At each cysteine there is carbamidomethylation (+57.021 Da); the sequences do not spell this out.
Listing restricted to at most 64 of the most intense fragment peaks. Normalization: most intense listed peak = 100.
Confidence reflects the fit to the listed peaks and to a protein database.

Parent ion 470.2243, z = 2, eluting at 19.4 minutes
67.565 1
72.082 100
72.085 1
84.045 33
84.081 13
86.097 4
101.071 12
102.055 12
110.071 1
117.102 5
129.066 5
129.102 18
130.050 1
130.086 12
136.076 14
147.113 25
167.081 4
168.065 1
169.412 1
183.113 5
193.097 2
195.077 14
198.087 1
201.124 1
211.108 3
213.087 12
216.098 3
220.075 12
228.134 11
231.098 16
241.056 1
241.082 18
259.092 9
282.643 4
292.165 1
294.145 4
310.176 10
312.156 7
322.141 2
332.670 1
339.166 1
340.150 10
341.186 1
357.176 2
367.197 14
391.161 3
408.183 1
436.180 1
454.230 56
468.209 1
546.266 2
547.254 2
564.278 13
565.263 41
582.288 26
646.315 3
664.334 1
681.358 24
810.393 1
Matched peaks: y1 = 147.113; y2 = 310.176; y3 = 367.197; y4 = 454.230; y5 = 582.288; y6 = 681.358; y6^2 = 341.186; y7 = 810.393; b2 = 259.092; y1-18 = 129.102; y1-17 = 130.086; y2-18 = 292.165; y5-18 = 564.278; y5-17 = 565.263; y5-18^2 = 282.643; y6-17 = 664.334; y6-17^2 = 332.670; b2-18 = 241.082; b3-18 = 340.150; b4-18 = 468.209; a1 = 102.055; a2 = 231.098; internal QS-18 = 198.087; internal QS = 216.098; internal VQ = 228.134; internal EVQ-18 = 339.166; internal EVQ = 357.176; internal QSGY = 436.180; Imm-V = 72.082; Imm-E-18 = 84.045; Imm-K-17 = 84.081; Imm-Q = 101.071; Imm-Y = 136.076
Candidate: EEVQSGYK
Confidence in the match: 0.99
Calculated mass: 938.4345 Da
Precursor mass error: -0.5 ppm
Share of listed intensity explained: 84%
Bond coverage: 7 of 7
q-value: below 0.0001
Organism: Drosophila melanogaster
Observed mass: 938.434 Da
Order not fixed by the main ion series: none

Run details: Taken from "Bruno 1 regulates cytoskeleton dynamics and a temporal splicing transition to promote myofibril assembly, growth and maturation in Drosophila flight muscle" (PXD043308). The biological source of the sample is Drosophila melanogaster. Sample conditions: material: flight muscle. Proteolysis was carried out with trypsin. Acquisition details: instrument Q Exactive HF, fragmentation HCD.